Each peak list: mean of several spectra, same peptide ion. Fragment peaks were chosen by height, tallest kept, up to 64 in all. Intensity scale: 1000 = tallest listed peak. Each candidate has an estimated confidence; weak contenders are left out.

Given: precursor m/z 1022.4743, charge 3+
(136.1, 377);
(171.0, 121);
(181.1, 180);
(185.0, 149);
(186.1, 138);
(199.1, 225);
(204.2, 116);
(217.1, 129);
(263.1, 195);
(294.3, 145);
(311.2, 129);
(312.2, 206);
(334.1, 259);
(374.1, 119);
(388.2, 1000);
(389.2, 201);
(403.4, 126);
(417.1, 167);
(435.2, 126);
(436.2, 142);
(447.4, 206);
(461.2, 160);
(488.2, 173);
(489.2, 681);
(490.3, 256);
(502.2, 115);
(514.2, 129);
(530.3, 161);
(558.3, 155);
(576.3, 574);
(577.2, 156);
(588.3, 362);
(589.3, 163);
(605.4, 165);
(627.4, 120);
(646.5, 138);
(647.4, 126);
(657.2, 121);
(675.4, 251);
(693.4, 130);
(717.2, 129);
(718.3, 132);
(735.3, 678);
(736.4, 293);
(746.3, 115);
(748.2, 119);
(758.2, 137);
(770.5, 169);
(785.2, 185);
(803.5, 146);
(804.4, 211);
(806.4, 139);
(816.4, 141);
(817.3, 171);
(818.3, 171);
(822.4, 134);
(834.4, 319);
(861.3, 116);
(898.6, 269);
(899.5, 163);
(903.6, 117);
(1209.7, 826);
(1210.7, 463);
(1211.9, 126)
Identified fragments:
204.2,y2+ +GK
388.2,y4+ +PS
489.2,y5+ +T
588.3,y6+ +V
898.6,y8+ +YF
1209.7,y11+ +PTL
605.4,y11++
263.1,b2+ +M(+15.99)D
334.1,b3+ +A
435.2,b4+ +T
834.4,b8+
488.2,b5-H2O+
817.3,b8-NH3+
718.3,b7-NH3+ or y7-NH3+
735.3,y7+ or b7+
136.1,Y immonium
389.2,y4+ iso1
490.3,y5+ iso1
589.3,y6+ iso1
899.5,y8+ iso1
1210.7,y11+ iso1
Leading candidate: M(+15.99)DATANDVPSEFDVQGYPTLYFVTPSGK
ID confidence: fairly confident
Other candidates: -
Modifications: oxidation on M1 | Formula: C137H201N31O47S | Intensity explained: 50% | Backbone bonds with an ion: 10 of 27 | Taxon: Zea mays | Order taken from the database: M1-D2, A5-V8, P9-Y17, P18-L20, Y21-F22, P25-S26, G27-K28

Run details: The sample analysed here came from Zea mays. How were the ions fragmented? By HCD. Expect fragment mass errors of up to 0.5 m/z.